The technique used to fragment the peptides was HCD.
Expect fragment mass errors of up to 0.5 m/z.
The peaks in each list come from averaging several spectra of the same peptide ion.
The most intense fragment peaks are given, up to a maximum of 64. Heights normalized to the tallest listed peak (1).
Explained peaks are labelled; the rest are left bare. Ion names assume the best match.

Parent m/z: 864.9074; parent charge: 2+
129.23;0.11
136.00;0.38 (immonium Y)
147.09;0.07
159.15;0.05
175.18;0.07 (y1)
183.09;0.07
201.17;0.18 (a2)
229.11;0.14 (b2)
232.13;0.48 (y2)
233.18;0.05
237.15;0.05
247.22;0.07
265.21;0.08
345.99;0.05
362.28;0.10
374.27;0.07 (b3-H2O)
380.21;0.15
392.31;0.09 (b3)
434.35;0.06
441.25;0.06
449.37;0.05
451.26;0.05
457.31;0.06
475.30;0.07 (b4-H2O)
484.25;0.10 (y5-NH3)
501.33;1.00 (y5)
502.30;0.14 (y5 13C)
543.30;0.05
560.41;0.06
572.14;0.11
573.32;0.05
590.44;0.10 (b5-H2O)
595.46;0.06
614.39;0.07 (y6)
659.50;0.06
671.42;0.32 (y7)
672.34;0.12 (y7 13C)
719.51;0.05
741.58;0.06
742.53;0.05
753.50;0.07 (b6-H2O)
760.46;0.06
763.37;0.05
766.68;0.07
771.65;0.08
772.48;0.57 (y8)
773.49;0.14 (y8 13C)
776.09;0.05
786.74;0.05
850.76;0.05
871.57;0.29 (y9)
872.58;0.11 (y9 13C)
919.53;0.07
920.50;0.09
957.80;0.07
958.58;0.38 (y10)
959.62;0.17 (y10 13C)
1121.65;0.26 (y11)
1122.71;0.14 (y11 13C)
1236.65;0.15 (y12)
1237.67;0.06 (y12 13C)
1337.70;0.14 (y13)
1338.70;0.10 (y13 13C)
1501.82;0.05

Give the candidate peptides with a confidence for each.
EVYTDYSVTGIPGDGR
Confidence in the match: 99%
Not ruled out: none

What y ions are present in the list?
y1, y2, y5, y6, y7, y8, y9, y10, y11, y12 and y13.

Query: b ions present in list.
b2 and b3.

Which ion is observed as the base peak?
m/z: 501.33 | Ion: y5 | Description: the last 5 residues (PGDGR), charge 1+

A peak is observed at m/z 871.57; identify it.
The identity of the m/z 871.57 peak is y9: the last 9 residues (VTGIPGDGR), charge 1+.